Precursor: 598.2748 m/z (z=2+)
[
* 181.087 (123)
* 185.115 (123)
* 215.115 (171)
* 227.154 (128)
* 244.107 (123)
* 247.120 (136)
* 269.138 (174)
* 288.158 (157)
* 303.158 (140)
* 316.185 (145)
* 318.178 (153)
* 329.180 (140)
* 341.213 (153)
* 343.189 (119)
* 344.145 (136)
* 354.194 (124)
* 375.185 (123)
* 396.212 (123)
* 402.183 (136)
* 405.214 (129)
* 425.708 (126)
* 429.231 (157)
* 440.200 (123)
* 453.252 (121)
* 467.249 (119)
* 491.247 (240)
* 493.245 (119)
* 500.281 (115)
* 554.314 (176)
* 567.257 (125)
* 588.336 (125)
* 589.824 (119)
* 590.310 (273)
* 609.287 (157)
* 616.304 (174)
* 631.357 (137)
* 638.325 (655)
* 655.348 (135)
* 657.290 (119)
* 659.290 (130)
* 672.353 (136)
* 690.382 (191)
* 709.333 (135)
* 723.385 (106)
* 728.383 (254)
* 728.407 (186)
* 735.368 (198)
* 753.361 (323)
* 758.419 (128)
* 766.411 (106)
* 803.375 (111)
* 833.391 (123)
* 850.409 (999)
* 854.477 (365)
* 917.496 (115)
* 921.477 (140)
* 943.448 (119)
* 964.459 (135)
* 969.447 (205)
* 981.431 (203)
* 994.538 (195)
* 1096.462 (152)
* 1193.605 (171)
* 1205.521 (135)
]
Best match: VDMPDFSTQR
Confidence in the match: 0.98
Not ruled out: none close
Formula: C50H78N14O18S
Mass error: +0.9 ppm
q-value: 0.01
Marked peaks: 850.409 y7, 638.325 y5, 753.361 y6, 981.431 y8, 1096.462 y9, 425.708 y7^2, 833.391 y7-NH3

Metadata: Protease: trypsin. Data were collected on TripleTOF 5600.